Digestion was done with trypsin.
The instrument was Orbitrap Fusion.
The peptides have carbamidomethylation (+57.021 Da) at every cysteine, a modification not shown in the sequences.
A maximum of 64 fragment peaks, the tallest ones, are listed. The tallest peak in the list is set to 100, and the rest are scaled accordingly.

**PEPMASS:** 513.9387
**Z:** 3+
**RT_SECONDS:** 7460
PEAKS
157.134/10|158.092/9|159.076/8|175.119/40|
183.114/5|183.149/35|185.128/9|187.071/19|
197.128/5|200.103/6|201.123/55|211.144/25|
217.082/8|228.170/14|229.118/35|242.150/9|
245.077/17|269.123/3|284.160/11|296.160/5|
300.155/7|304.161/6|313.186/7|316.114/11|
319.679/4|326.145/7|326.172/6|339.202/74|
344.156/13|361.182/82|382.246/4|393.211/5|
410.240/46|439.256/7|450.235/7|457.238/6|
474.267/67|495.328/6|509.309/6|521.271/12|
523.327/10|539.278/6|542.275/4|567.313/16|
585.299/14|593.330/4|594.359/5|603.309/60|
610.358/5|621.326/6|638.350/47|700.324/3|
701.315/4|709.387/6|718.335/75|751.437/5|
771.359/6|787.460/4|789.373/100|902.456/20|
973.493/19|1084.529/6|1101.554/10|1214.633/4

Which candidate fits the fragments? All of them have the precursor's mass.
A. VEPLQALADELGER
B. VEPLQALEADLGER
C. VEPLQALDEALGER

The answer is VEPLQALADELGER, option A.

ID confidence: very strong
Explained peaks:
internal-AL-CO: 157.134
y_1-NH3: 158.092
internal-AD-CO: 159.076
y_1: 175.119
internal-PL-CO: 183.149
internal-AL: 185.128
internal-AD: 187.071
internal-QA: 200.103
a_2: 201.123
internal-PL: 211.144
internal-DE-CO: 217.082
b_2: 229.118
internal-LQ: 242.150
internal-DE: 245.077
internal-LAD: 300.155
y_2: 304.161
internal-LQA: 313.186
internal-ADE: 316.114
b_3: 326.172
internal-PLQ: 339.202
y_3-NH3: 344.156
y_3: 361.182
internal-PLQA: 410.240
b_4: 439.256
y_4-NH3: 457.238
y_4: 474.267
internal-PLQAL: 523.327
y_10-H2O 2+: 542.275
b_5: 567.313
y_5-H2O: 585.299
internal-PLQALA: 594.359
y_5: 603.309
a_6: 610.358
b_6-NH3: 621.326
b_6: 638.350
y_6-H2O: 700.324
y_6-NH3: 701.315
y_6: 718.335
b_7: 751.437
y_7-H2O: 771.359
y_7: 789.373
y_8: 902.456
y_9: 973.493
y_10-NH3: 1084.529
y_10: 1101.554
y_11: 1214.633